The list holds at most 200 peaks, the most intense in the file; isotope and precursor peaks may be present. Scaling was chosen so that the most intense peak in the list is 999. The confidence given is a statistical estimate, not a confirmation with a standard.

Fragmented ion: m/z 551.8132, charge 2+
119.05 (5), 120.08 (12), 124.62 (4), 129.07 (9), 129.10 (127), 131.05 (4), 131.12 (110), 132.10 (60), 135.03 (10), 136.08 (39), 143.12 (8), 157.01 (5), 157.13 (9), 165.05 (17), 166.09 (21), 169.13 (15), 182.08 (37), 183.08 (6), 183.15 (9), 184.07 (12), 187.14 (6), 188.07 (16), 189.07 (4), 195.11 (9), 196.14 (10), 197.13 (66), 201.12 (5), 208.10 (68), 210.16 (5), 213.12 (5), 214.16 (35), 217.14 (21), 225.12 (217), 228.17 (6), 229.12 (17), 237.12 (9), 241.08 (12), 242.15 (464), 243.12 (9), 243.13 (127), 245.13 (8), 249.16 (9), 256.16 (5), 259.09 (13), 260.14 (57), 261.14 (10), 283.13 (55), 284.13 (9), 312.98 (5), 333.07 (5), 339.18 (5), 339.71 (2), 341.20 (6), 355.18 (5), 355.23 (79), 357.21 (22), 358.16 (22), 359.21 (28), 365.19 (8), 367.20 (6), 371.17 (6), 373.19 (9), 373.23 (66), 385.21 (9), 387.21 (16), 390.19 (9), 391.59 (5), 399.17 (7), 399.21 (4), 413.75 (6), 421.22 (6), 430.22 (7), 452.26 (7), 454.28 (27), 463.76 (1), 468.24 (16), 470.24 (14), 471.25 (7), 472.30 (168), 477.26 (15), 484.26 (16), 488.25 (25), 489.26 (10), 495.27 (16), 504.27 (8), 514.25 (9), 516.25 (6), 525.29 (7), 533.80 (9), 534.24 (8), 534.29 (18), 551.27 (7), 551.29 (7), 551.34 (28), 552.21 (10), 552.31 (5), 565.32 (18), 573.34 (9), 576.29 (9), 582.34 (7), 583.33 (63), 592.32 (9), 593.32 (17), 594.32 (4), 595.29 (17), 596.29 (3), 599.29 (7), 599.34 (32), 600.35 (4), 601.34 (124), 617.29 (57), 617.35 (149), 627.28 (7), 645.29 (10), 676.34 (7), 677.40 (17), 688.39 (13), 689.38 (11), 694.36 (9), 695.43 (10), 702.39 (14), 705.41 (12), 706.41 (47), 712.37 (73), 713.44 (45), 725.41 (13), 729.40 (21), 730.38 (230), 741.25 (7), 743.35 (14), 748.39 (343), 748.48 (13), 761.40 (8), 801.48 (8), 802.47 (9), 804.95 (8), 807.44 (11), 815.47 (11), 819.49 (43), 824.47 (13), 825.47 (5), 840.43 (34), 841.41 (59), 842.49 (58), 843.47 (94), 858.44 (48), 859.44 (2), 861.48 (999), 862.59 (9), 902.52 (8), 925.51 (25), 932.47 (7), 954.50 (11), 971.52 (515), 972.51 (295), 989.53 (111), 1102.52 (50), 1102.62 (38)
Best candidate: IQIMKVEEI
ID confidence: 0.99
PTMs: none
Formula: C49H87N11O15S
Theoretical neutral mass: 1101.6104 Da
Backbone bonds with an ion: 7 of 8
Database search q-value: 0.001
Source protein: Large ribosomal subunit protein eL20 (RPL18A, Q02543)
Residues: 124-132
Species: Homo sapiens
Measured neutral mass: 1101.612 Da
Residues whose order the peaks leave open: K5-V6
Fragment ions: 132.10 -> y1, 201.12 -> int VE-CO, 214.16 -> a2, 217.14 -> int IM-CO, 225.12 -> b2-NH3, 228.17 -> int KV, 229.12 -> int VE, 241.08 -> int EE-H2O, 242.15 -> b2, 243.13 -> y2-H2O, 245.13 -> int IM, 259.09 -> int EE, 260.14 -> int MK, 261.14 -> int MK+i, 355.23 -> b3, 357.21 -> int KVE, 358.16 -> int VEE, 359.21 -> int MKV, 373.23 -> int IMK, 390.19 -> y3, 471.25 -> y4-H2O, 472.30 -> int IMKV, 477.26 -> b8-H2O(2+), 488.25 -> int MKVE, 489.26 -> int MKVE+i, 495.27 -> y8(2+), 599.34 -> y5-H2O, 617.35 -> y5, 695.43 -> b6-H2O, 713.44 -> b6, 730.38 -> y6-H2O, 748.39 -> y6, 824.47 -> b7-H2O, 825.47 -> b7-H2O+i, 842.49 -> b7, 843.47 -> y7-H2O, 861.48 -> y7, 954.50 -> b8-NH3, 971.52 -> b8, 972.51 -> y8-NH3, 989.53 -> y8, 1102.62 -> prec

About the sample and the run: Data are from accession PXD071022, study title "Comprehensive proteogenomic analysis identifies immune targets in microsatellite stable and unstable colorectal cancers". Source organism: Homo sapiens. Sample details: material: primary tumor tissue (colon); clinical group: colorectal adenocarcinoma; extract: HLA class I peptides (W6/32 immunoprecipitation). Prep note: protease digestion skipped. MS used: Orbitrap Ascend.